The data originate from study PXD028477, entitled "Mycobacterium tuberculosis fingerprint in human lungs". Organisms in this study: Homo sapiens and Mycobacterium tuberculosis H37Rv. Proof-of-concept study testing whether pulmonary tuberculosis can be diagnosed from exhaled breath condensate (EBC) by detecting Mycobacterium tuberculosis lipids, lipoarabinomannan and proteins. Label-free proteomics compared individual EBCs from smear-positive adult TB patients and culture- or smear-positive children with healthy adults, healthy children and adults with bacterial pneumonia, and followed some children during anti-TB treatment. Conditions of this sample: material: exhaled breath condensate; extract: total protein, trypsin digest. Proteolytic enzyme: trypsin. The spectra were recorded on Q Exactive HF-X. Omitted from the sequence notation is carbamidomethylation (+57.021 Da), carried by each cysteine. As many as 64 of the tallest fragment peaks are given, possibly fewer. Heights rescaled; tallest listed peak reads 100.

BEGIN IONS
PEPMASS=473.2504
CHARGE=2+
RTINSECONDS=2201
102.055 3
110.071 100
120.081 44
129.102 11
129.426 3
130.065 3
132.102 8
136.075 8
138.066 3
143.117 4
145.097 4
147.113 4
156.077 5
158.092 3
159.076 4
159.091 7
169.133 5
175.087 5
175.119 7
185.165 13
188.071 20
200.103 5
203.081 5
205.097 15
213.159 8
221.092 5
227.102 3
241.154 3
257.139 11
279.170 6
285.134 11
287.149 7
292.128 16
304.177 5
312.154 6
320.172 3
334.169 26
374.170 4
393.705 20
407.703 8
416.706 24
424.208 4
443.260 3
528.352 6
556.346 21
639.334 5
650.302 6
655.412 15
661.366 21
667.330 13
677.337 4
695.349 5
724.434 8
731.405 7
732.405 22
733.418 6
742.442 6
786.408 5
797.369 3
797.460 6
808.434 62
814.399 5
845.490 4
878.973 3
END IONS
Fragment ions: y1 = 132.102; y2 = 279.170; y5 = 661.366; y6 = 808.434; b2 = 285.134; b5 = 667.330; b5^2 = 334.169; b6 = 814.399; b6^2 = 407.703; b3-NH3 = 424.208; b5-NH3 = 650.302; b6-NH3 = 797.369; a2 = 257.139; a5 = 639.334; a6 = 786.408; internal PE = 227.102; internal FR = 304.177; internal PEF = 374.170; imm E = 102.055; imm H = 110.071; imm F = 120.081
Candidate: HFRPEFL
Confidence in the match: 75%
Measured neutral mass: 944.486 Da